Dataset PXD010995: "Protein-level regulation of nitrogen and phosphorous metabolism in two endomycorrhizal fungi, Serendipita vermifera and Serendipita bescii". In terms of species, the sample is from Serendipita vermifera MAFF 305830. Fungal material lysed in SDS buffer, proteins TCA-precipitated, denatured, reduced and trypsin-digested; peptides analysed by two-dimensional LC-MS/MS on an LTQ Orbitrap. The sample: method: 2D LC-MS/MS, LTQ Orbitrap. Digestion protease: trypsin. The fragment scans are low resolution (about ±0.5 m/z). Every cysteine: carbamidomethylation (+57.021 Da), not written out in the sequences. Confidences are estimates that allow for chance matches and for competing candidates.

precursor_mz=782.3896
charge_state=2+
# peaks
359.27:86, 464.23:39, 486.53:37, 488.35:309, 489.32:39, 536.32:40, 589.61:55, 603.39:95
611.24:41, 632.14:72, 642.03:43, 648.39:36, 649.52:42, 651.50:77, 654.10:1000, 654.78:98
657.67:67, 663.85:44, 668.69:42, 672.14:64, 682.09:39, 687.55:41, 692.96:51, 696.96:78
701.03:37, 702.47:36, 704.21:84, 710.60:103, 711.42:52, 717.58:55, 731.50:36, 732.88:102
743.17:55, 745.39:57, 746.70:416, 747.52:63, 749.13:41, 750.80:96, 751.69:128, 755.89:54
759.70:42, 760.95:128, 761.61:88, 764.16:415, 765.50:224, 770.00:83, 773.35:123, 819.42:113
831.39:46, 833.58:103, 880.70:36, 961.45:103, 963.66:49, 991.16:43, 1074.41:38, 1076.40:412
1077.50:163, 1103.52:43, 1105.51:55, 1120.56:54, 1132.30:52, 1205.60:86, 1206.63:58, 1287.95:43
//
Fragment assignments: 359.27 (y3) | 488.35 (y4) | 603.39 (y5) | 746.70 (y14^2) | 464.23 (b5) | 761.61 (b8) | 961.45 (b10) | 1076.40 (b11) | 1205.60 (b12) | 773.35 (p-H2O^2) | 489.32 (y4 iso1) | 1077.50 (b11 iso1) | 1206.63 (b12 iso1)
First choice: AADIAPVTAEDEIAR, carrying a sodium ion in place of a proton (+21.982 Da) at an undetermined site 60%; else other 40%